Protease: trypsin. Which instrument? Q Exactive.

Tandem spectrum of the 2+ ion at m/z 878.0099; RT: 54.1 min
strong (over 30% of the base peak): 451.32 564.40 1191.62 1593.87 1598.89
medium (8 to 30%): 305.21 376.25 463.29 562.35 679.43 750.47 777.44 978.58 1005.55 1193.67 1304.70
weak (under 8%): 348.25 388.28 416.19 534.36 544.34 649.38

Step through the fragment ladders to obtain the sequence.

A neutral mass of 1754.005 Da follows from the precursor at m/z 878.0099 with charge 2+.

We read the y series from the C-terminus, starting from water plus a proton (19.018):
y1 451.32: +432.30 = K(+304.21)
y2 564.40: +113.08 = L/I
y3 679.43: +115.03 = D
y4 750.47: +71.04 = A
y6 978.58: +228.11 = a gap consistent with D + L/I, or E + V, or M + P
y8 1193.67: +215.09 = a gap consistent with N + T, or Q + S
From the last y ion up to MH+: 561.34 = a gap consistent with A + W, or R + T, after taking off the terminal +304.21

b series (read from the N-terminus; start 1.007, a proton):
b1 376.25: +375.24 = A with the terminal +304.21
b2 463.29: +87.04 = S
b3 562.35: +99.06 = V
b4 649.38: +87.03 = S
b5 777.44: +128.06 = Q
b7 1005.55: +228.11 = a gap consistent with D + L/I, or E + V, or M + P
b(n) 1191.62: +186.07 = a gap consistent with W, or A + D, or E + G
b(n) 1304.70: +113.08 = L/I
Between the last b ion and the whole peptide (MH+ - H2O): 432.30 = K(+304.21)

The steps fix [TMTpro]-ASVSQ[228.11]ADLK[TMTpro], where a mass stands for residues that they leave open. L = Leu or Ile.

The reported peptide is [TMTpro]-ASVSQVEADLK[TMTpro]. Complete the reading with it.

228.11 Da is VE, whose residues add up to 228.111.
Total: 1754.007 Da calculated, 1754.005 Da from the precursor.

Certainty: 99%
Assigned peaks:
  451.32 y1+
  564.40 y2+
  679.43 y3+
  750.47 y4+
  978.58 y6+
  1193.67 y8+
  376.25 b1+
  463.29 b2+
  562.35 b3+
  649.38 b4+
  777.44 b5+
  1005.55 b7+
  1191.62 b9+
  1304.70 b10+
  544.34 b3-H2O+
  348.25 a1+
  534.36 a3+
  305.21 whole tag